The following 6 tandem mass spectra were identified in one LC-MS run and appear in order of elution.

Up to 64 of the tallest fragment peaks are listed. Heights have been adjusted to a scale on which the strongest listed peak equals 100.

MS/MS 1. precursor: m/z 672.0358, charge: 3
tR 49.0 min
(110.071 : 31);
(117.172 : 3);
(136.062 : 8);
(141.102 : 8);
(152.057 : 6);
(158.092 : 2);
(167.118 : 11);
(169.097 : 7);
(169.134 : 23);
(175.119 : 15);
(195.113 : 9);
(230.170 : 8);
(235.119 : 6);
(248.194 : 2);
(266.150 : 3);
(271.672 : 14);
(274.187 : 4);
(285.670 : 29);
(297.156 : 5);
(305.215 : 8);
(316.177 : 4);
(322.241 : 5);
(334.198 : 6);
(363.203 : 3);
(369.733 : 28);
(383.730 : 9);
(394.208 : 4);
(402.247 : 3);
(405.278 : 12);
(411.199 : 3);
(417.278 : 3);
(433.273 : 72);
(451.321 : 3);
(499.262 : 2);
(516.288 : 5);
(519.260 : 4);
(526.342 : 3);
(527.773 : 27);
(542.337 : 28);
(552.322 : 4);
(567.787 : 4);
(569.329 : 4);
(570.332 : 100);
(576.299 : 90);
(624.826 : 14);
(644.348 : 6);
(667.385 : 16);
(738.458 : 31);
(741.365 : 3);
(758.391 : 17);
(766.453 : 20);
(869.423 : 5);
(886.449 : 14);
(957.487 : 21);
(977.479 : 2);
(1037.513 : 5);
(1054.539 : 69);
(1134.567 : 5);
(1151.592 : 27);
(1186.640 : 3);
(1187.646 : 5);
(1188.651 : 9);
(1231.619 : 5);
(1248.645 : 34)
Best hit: [TMTpro]-QHPVPPPAQNQNQVR
How sure: very high
Marked peaks:
(110.071 : 31) = imm(H);
(117.172 : 3) = ?;
(136.062 : 8) = ?;
(141.102 : 8) = int PA-CO;
(152.057 : 6) = ?;
(158.092 : 2) = y1-NH3;
(167.118 : 11) = int PP-CO;
(169.097 : 7) = int PA;
(169.134 : 23) = ?;
(175.119 : 15) = y1;
(195.113 : 9) = int PP;
(230.170 : 8) = ?;
(235.119 : 6) = int HP;
(248.194 : 2) = ?;
(266.150 : 3) = int PPA;
(271.672 : 14) = ?;
(274.187 : 4) = y2;
(285.670 : 29) = b2++;
(297.156 : 5) = int PAQ;
(305.215 : 8) = cleaved tag;
(316.177 : 4) = ?;
(322.241 : 5) = ?;
(334.198 : 6) = b3++;
(363.203 : 3) = int PPPA;
(369.733 : 28) = ?;
(383.730 : 9) = b4++;
(394.208 : 4) = int PPAQ;
(402.247 : 3) = y3;
(405.278 : 12) = a1;
(411.199 : 3) = int PAQN;
(417.278 : 3) = ?;
(433.273 : 72) = b1;
(451.321 : 3) = ?;
(499.262 : 2) = y4-NH3;
(516.288 : 5) = y4;
(519.260 : 4) = y9-NH3++;
(526.342 : 3) = ?;
(527.773 : 27) = y9++;
(542.337 : 28) = a2;
(552.322 : 4) = b2-H2O;
(567.787 : 4) = y10-NH3++;
(569.329 : 4) = ?;
(570.332 : 100) = b2;
(576.299 : 90) = y10++;
(624.826 : 14) = y11++;
(644.348 : 6) = y5;
(667.385 : 16) = b3;
(738.458 : 31) = a4;
(741.365 : 3) = y6-NH3;
(758.391 : 17) = y6;
(766.453 : 20) = b4;
(869.423 : 5) = y7-NH3;
(886.449 : 14) = y7;
(957.487 : 21) = y8;
(977.479 : 2) = ?;
(1037.513 : 5) = y9-NH3;
(1054.539 : 69) = y9;
(1134.567 : 5) = y10-NH3;
(1151.592 : 27) = y10;
(1186.640 : 3) = ?;
(1187.646 : 5) = ?;
(1188.651 : 9) = ?;
(1231.619 : 5) = y11-NH3;
(1248.645 : 34) = y11

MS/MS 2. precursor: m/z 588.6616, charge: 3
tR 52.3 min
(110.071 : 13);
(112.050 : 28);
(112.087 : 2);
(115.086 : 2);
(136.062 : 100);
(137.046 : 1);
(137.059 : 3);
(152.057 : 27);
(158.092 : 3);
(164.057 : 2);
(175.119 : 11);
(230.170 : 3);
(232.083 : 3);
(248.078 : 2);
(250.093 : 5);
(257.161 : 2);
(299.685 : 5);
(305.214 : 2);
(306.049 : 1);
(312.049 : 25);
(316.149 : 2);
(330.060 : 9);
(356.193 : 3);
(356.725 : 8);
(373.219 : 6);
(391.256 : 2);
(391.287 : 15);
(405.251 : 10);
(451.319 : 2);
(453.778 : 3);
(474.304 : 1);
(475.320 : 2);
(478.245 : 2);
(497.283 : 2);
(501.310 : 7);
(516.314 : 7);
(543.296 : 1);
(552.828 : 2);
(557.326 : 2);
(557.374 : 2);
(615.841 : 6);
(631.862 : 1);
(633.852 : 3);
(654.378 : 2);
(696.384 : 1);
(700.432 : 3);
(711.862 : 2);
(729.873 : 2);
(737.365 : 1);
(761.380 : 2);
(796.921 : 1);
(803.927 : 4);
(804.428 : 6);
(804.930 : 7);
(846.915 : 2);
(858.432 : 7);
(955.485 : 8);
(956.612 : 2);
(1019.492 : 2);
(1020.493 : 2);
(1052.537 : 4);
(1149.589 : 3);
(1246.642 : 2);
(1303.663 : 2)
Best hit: [TMTpro]-RGPPPPPTASEPTR
How sure: very high
Marked peaks:
(110.071 : 13) = ?;
(112.050 : 28) = ?;
(112.087 : 2) = imm(R-NH3);
(115.086 : 2) = ?;
(136.062 : 100) = ?;
(137.046 : 1) = ?;
(137.059 : 3) = ?;
(152.057 : 27) = ?;
(158.092 : 3) = y1-NH3;
(164.057 : 2) = ?;
(175.119 : 11) = y1;
(230.170 : 3) = ?;
(232.083 : 3) = ?;
(248.078 : 2) = ?;
(250.093 : 5) = ?;
(257.161 : 2) = ?;
(299.685 : 5) = b3-NH3++;
(305.214 : 2) = cleaved tag;
(306.049 : 1) = ?;
(312.049 : 25) = ?;
(316.149 : 2) = ?;
(330.060 : 9) = ?;
(356.193 : 3) = y3-NH3;
(356.725 : 8) = b4++;
(373.219 : 6) = y3;
(391.256 : 2) = ?;
(391.287 : 15) = ?;
(405.251 : 10) = b5++;
(451.319 : 2) = ?;
(453.778 : 3) = b6++;
(474.304 : 1) = ?;
(475.320 : 2) = ?;
(478.245 : 2) = y9++;
(497.283 : 2) = ?;
(501.310 : 7) = b2-NH3;
(516.314 : 7) = ?;
(543.296 : 1) = ?;
(552.828 : 2) = b8++;
(557.326 : 2) = ?;
(557.374 : 2) = ?;
(615.841 : 6) = ?;
(631.862 : 1) = b10++;
(633.852 : 3) = ?;
(654.378 : 2) = ?;
(696.384 : 1) = b11++;
(700.432 : 3) = ?;
(711.862 : 2) = ?;
(729.873 : 2) = ?;
(737.365 : 1) = ?;
(761.380 : 2) = y7;
(796.921 : 1) = ?;
(803.927 : 4) = ?;
(804.428 : 6) = ?;
(804.930 : 7) = ?;
(846.915 : 2) = ?;
(858.432 : 7) = y8;
(955.485 : 8) = y9;
(956.612 : 2) = ?;
(1019.492 : 2) = ?;
(1020.493 : 2) = ?;
(1052.537 : 4) = y10;
(1149.589 : 3) = y11;
(1246.642 : 2) = y12;
(1303.663 : 2) = y13

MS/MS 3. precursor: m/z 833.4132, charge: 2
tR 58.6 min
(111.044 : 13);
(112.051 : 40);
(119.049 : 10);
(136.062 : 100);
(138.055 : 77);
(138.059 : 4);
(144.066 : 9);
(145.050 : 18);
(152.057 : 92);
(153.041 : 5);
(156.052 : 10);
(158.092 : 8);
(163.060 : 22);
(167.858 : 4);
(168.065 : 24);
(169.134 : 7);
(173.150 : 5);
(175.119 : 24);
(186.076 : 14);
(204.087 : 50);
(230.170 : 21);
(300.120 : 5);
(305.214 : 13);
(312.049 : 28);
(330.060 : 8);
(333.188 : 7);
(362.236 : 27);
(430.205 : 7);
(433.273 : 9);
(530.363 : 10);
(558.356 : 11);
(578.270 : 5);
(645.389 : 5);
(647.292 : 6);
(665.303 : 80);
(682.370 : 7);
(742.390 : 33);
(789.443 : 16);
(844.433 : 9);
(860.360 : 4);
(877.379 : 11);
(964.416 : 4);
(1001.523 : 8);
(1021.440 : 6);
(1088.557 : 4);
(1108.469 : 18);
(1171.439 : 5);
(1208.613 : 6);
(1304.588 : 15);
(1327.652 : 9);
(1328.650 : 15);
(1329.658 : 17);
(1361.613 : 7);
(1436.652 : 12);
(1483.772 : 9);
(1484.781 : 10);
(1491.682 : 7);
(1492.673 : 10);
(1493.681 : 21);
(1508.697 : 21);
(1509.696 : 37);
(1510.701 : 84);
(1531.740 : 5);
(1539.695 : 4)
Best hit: [TMTpro]-GPVSGSPDSMNASR
How sure: very high
Marked peaks:
(111.044 : 13) = ?;
(112.051 : 40) = ?;
(119.049 : 10) = ?;
(136.062 : 100) = ?;
(138.055 : 77) = ?;
(138.059 : 4) = ?;
(144.066 : 9) = ?;
(145.050 : 18) = ?;
(152.057 : 92) = ?;
(153.041 : 5) = ?;
(156.052 : 10) = ?;
(158.092 : 8) = y1-NH3;
(163.060 : 22) = ?;
(167.858 : 4) = ?;
(168.065 : 24) = ?;
(169.134 : 7) = ?;
(173.150 : 5) = ?;
(175.119 : 24) = y1;
(186.076 : 14) = ?;
(204.087 : 50) = ?;
(230.170 : 21) = ?;
(300.120 : 5) = int SPD;
(305.214 : 13) = cleaved tag;
(312.049 : 28) = ?;
(330.060 : 8) = ?;
(333.188 : 7) = y3;
(362.236 : 27) = b1;
(430.205 : 7) = y4-NH3;
(433.273 : 9) = ?;
(530.363 : 10) = a3;
(558.356 : 11) = b3;
(578.270 : 5) = y5;
(645.389 : 5) = b4;
(647.292 : 6) = y6-H2O;
(665.303 : 80) = y6;
(682.370 : 7) = ?;
(742.390 : 33) = ?;
(789.443 : 16) = b6;
(844.433 : 9) = ?;
(860.360 : 4) = y8-NH3;
(877.379 : 11) = y8;
(964.416 : 4) = y9;
(1001.523 : 8) = b8;
(1021.440 : 6) = y10;
(1088.557 : 4) = b9;
(1108.469 : 18) = y11;
(1171.439 : 5) = ?;
(1208.613 : 6) = ?;
(1304.588 : 15) = y13;
(1327.652 : 9) = ?;
(1328.650 : 15) = ?;
(1329.658 : 17) = ?;
(1361.613 : 7) = ?;
(1436.652 : 12) = ?;
(1483.772 : 9) = ?;
(1484.781 : 10) = ?;
(1491.682 : 7) = ?;
(1492.673 : 10) = ?;
(1493.681 : 21) = ?;
(1508.697 : 21) = ?;
(1509.696 : 37) = ?;
(1510.701 : 84) = ?;
(1531.740 : 5) = ?;
(1539.695 : 4) = ?

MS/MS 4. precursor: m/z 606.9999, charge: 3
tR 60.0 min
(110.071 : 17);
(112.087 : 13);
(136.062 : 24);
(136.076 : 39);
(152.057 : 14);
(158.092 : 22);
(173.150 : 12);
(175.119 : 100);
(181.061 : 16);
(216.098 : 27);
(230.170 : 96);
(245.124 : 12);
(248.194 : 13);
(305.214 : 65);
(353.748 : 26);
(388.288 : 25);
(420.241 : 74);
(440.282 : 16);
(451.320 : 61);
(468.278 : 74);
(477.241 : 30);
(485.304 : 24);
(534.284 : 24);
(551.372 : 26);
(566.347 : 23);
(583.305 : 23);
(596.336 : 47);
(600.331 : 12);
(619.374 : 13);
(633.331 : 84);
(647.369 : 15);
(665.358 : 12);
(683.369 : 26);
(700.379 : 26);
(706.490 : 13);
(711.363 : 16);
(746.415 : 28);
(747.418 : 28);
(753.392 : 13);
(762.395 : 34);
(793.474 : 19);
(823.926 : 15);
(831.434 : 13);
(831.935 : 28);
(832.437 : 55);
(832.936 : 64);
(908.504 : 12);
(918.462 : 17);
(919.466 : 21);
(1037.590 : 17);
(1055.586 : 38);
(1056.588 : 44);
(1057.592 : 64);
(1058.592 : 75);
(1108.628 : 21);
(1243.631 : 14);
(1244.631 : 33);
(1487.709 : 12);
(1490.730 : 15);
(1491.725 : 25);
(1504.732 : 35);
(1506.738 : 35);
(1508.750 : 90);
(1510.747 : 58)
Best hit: [TMTpro]-DYQASEDK[TMTpro]VR
How sure: very high
Marked peaks:
(110.071 : 17) = ?;
(112.087 : 13) = imm(R-NH3);
(136.062 : 24) = ?;
(136.076 : 39) = imm(Y);
(152.057 : 14) = ?;
(158.092 : 22) = y1-NH3;
(173.150 : 12) = ?;
(175.119 : 100) = y1;
(181.061 : 16) = ?;
(216.098 : 27) = ?;
(230.170 : 96) = ?;
(245.124 : 12) = ?;
(248.194 : 13) = ?;
(305.214 : 65) = cleaved tag;
(353.748 : 26) = y3++;
(388.288 : 25) = ?;
(420.241 : 74) = b1;
(440.282 : 16) = ?;
(451.320 : 61) = ?;
(468.278 : 74) = ?;
(477.241 : 30) = ?;
(485.304 : 24) = ?;
(534.284 : 24) = ?;
(551.372 : 26) = ?;
(566.347 : 23) = ?;
(583.305 : 23) = b2;
(596.336 : 47) = ?;
(600.331 : 12) = ?;
(619.374 : 13) = ?;
(633.331 : 84) = ?;
(647.369 : 15) = ?;
(665.358 : 12) = ?;
(683.369 : 26) = a3;
(700.379 : 26) = y9++;
(706.490 : 13) = y3;
(711.363 : 16) = b3;
(746.415 : 28) = ?;
(747.418 : 28) = ?;
(753.392 : 13) = ?;
(762.395 : 34) = ?;
(793.474 : 19) = ?;
(823.926 : 15) = ?;
(831.434 : 13) = ?;
(831.935 : 28) = ?;
(832.437 : 55) = ?;
(832.936 : 64) = ?;
(908.504 : 12) = ?;
(918.462 : 17) = ?;
(919.466 : 21) = ?;
(1037.590 : 17) = y6;
(1055.586 : 38) = ?;
(1056.588 : 44) = ?;
(1057.592 : 64) = ?;
(1058.592 : 75) = ?;
(1108.628 : 21) = y7;
(1243.631 : 14) = ?;
(1244.631 : 33) = ?;
(1487.709 : 12) = ?;
(1490.730 : 15) = ?;
(1491.725 : 25) = ?;
(1504.732 : 35) = ?;
(1506.738 : 35) = ?;
(1508.750 : 90) = ?;
(1510.747 : 58) = ?
Further peaks fit a co-eluting peptide: [TMTpro]-YQSSQGDIGVSQSR/3 at m/z 605.98, with y4 477.24, b2 596.34, y6 633.33, y7 746.42, y9 918.46

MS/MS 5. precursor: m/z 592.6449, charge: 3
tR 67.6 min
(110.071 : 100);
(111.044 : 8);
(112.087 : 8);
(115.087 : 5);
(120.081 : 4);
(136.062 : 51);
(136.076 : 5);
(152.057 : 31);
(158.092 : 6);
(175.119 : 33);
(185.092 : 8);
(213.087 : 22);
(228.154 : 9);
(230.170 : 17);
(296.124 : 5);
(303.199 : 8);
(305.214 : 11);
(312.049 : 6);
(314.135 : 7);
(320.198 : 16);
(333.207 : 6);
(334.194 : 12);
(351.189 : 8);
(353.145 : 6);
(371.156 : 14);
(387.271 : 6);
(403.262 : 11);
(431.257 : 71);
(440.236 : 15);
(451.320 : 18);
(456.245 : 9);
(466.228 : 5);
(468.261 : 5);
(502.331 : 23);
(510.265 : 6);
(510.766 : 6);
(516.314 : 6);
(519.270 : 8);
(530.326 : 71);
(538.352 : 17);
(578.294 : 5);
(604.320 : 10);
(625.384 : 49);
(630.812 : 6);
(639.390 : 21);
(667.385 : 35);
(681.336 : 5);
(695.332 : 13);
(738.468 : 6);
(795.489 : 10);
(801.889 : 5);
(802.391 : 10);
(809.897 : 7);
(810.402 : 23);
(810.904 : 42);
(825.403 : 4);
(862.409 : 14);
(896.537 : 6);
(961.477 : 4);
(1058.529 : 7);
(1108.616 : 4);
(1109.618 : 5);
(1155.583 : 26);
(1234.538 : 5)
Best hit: [TMTpro]-C[Carbamidomethyl]RPPVGC[Carbamidomethyl]EELVR
How sure: high
Marked peaks:
(110.071 : 100) = ?;
(111.044 : 8) = ?;
(112.087 : 8) = imm(R-NH3);
(115.087 : 5) = ?;
(120.081 : 4) = ?;
(136.062 : 51) = ?;
(136.076 : 5) = ?;
(152.057 : 31) = ?;
(158.092 : 6) = y1-NH3;
(175.119 : 33) = y1;
(185.092 : 8) = ?;
(213.087 : 22) = ?;
(228.154 : 9) = ?;
(230.170 : 17) = ?;
(296.124 : 5) = ?;
(303.199 : 8) = ?;
(305.214 : 11) = cleaved tag;
(312.049 : 6) = ?;
(314.135 : 7) = ?;
(320.198 : 16) = ?;
(333.207 : 6) = ?;
(334.194 : 12) = ?;
(351.189 : 8) = b3-NH3++;
(353.145 : 6) = ?;
(371.156 : 14) = ?;
(387.271 : 6) = y3;
(403.262 : 11) = ?;
(431.257 : 71) = ?;
(440.236 : 15) = ?;
(451.320 : 18) = ?;
(456.245 : 9) = ?;
(466.228 : 5) = ?;
(468.261 : 5) = ?;
(502.331 : 23) = ?;
(510.265 : 6) = ?;
(510.766 : 6) = ?;
(516.314 : 6) = y4;
(519.270 : 8) = ?;
(530.326 : 71) = ?;
(538.352 : 17) = ?;
(578.294 : 5) = y10++;
(604.320 : 10) = b2-NH3;
(625.384 : 49) = ?;
(630.812 : 6) = b8++;
(639.390 : 21) = ?;
(667.385 : 35) = ?;
(681.336 : 5) = ?;
(695.332 : 13) = b9++;
(738.468 : 6) = ?;
(795.489 : 10) = ?;
(801.889 : 5) = ?;
(802.391 : 10) = ?;
(809.897 : 7) = ?;
(810.402 : 23) = ?;
(810.904 : 42) = ?;
(825.403 : 4) = ?;
(862.409 : 14) = y7;
(896.537 : 6) = ?;
(961.477 : 4) = y8;
(1058.529 : 7) = y9;
(1108.616 : 4) = ?;
(1109.618 : 5) = ?;
(1155.583 : 26) = y10;
(1234.538 : 5) = ?

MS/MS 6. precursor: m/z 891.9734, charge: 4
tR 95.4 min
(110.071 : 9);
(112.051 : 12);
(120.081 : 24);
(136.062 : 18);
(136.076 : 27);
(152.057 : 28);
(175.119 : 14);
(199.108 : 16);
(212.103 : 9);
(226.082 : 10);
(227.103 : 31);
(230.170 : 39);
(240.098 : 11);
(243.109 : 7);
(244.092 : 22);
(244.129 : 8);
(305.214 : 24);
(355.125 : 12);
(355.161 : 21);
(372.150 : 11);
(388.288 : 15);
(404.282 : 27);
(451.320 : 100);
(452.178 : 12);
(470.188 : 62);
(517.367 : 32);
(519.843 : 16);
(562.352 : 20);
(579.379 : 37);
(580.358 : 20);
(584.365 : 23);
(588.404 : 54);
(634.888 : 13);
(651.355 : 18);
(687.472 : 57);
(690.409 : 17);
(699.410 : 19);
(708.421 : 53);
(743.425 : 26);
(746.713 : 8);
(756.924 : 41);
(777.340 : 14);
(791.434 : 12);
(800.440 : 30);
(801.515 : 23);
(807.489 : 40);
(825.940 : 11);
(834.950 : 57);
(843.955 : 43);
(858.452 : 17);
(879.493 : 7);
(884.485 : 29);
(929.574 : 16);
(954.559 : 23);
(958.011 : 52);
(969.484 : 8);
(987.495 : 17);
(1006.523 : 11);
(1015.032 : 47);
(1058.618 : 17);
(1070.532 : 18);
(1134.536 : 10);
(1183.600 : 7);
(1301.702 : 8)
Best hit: [TMTpro]-K[TMTpro]TTVETEDSSVENPEQDLFVEQK[TMTpro]
How sure: very high
Marked peaks:
(110.071 : 9) = ?;
(112.051 : 12) = ?;
(120.081 : 24) = imm(F);
(136.062 : 18) = ?;
(136.076 : 27) = ?;
(152.057 : 28) = ?;
(175.119 : 14) = ?;
(199.108 : 16) = int PE-CO;
(212.103 : 9) = int NP;
(226.082 : 10) = int EN-H2O;
(227.103 : 31) = int PE;
(230.170 : 39) = ?;
(240.098 : 11) = ?;
(243.109 : 7) = ?;
(244.092 : 22) = int EN;
(244.129 : 8) = ?;
(305.214 : 24) = cleaved tag;
(355.125 : 12) = ?;
(355.161 : 21) = int PEQ;
(372.150 : 11) = ?;
(388.288 : 15) = ?;
(404.282 : 27) = ?;
(451.320 : 100) = y1;
(452.178 : 12) = ?;
(470.188 : 62) = int ENPE;
(517.367 : 32) = ?;
(519.843 : 16) = b4++;
(562.352 : 20) = y2-NH3;
(579.379 : 37) = y2;
(580.358 : 20) = ?;
(584.365 : 23) = b5++;
(588.404 : 54) = ?;
(634.888 : 13) = b6++;
(651.355 : 18) = ?;
(687.472 : 57) = ?;
(690.409 : 17) = y3-H2O;
(699.410 : 19) = b7++;
(708.421 : 53) = y3;
(743.425 : 26) = ?;
(746.713 : 8) = ?;
(756.924 : 41) = b8++;
(777.340 : 14) = ?;
(791.434 : 12) = b9-H2O++;
(800.440 : 30) = b9++;
(801.515 : 23) = ?;
(807.489 : 40) = y4;
(825.940 : 11) = y11++;
(834.950 : 57) = b10-H2O++;
(843.955 : 43) = b10++;
(858.452 : 17) = ?;
(879.493 : 7) = ?;
(884.485 : 29) = b11-H2O++;
(929.574 : 16) = ?;
(954.559 : 23) = y5;
(958.011 : 52) = b12++;
(969.484 : 8) = ?;
(987.495 : 17) = ?;
(1006.523 : 11) = b13-NH3++;
(1015.032 : 47) = b13++;
(1058.618 : 17) = ?;
(1070.532 : 18) = ?;
(1134.536 : 10) = ?;
(1183.600 : 7) = b16-NH3++;
(1301.702 : 8) = ?
Further peaks fit a co-eluting peptide: [TMTpro]-VLAVNQENEQLM[Oxidation]EDYEK[TMTpro]/3 at m/z 892.79, with b2 517.37, y2 580.36, b3 588.40, b4 687.47, y3 743.43, b5 801.52, y4 858.45, b6 929.57, y5 987.50, b7 1058.62, y6 1134.54, b9 1301.70

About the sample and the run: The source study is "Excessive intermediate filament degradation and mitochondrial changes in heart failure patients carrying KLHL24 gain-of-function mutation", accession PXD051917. In terms of species, the sample is from Homo sapiens. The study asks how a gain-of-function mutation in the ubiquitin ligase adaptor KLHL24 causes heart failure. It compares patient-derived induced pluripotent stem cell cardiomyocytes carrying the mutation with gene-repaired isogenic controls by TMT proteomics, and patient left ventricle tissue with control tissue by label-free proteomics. The digestion used trypsin. The mass spectrometer used was Orbitrap Exploris 480, with HCD as the fragmentation method.